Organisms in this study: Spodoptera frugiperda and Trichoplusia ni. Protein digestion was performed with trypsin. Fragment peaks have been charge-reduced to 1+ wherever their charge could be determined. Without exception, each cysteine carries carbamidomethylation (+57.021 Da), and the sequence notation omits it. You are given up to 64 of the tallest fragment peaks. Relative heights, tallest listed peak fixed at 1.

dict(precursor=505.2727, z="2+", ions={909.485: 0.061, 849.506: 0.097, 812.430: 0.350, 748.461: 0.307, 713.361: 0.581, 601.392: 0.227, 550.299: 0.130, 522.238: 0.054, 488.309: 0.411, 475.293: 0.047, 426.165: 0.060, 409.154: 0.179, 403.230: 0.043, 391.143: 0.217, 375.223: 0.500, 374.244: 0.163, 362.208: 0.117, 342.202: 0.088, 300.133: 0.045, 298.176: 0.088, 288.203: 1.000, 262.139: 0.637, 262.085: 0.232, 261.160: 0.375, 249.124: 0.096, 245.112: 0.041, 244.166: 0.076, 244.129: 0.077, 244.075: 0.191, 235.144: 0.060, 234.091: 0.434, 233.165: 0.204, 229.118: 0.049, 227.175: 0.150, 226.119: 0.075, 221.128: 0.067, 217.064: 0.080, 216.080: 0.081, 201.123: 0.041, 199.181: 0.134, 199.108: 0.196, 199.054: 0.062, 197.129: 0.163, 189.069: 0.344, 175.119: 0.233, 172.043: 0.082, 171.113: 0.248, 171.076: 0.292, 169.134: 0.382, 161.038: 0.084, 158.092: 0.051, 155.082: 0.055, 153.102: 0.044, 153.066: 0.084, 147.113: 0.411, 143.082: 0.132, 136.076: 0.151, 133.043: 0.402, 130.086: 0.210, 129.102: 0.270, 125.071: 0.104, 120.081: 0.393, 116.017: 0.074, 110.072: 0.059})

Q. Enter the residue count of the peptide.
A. 8 amino acid residues.

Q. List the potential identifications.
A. CTFIILDK
Confidence in the match: 99%
Alternatives: -

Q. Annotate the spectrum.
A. 262.14 y2; 375.22 y3; 234.09 a2; 488.31 y4; 147.11 y1; 133.04 a1; 120.08 imm. F; 261.16 int FI; 748.46 y6; 129.10 y1-18; 262.09 b2; 601.39 y5; 391.14 b3-18; 130.09 y1-17; 233.17 int FI-28; 244.08 b2-18; 409.15 b3; 374.24 int FII; 227.18 int II; 199.18 int II-28; 362.21 int TFI; 849.51 y7; 249.12 int TF; 342.20 int ILD; 244.13 y2-18; 221.13 int TF-28; 522.24 b4; 229.12 int LD; 475.29 int TFII; 201.12 int LD-28; 245.11 y2-17